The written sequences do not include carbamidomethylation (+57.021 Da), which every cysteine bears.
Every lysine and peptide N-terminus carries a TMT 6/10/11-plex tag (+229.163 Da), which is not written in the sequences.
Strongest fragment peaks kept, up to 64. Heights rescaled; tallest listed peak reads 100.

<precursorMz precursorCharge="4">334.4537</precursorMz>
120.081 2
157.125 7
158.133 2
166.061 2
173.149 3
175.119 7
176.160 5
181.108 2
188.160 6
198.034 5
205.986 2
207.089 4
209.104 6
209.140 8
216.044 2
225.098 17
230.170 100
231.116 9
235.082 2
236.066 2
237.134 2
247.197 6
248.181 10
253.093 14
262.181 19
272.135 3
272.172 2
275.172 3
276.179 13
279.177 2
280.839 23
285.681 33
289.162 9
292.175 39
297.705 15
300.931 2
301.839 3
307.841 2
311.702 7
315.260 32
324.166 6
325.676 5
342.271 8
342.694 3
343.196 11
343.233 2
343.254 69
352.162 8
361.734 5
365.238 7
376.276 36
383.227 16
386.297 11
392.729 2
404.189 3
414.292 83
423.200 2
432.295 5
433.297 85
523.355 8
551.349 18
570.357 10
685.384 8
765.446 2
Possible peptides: {"IAHVDHGK": "medium, 75%", "LAHVDHGK": "very low, 25%"}
Leucine and isoleucine cannot be told apart here.
Labelled peaks (first sequence): {"int AH-CO": 181.108, "int AH": 209.104, "int HV-CO": 209.140, "int DH-CO": 225.098, "whole tag": 230.170, "int HV": 237.134, "int DH": 253.093, "b(3) 2+": 276.179, "y(3) 2+": 285.681, "y(6) 3+": 307.841, "a(1)": 315.260, "y(4) 2+": 343.196, "b(1)": 343.254, "int HVD": 352.162, "y(1)": 376.276, "b(5) 2+": 383.227, "a(2)": 386.297, "y(5) 2+": 392.729, "b(2)": 414.292, "int AHVD": 423.200, "y(2)": 433.297, "a(3)": 523.355, "b(3)": 551.349, "y(3)": 570.357, "y(4)": 685.384, "b(5)": 765.446}

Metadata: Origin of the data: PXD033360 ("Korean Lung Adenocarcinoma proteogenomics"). The sample was sourced from Homo sapiens. Recorded for this sample: material: lung tissue; clinical group: never-smoker lung adenocarcinoma without EGFR or ALK alteration; extract: tryptic peptides, high-pH reversed-phase fraction, global proteome; fraction: 23. Peptides were produced with trypsin as the protease. Spectra from Q Exactive, fragmentation method HCD.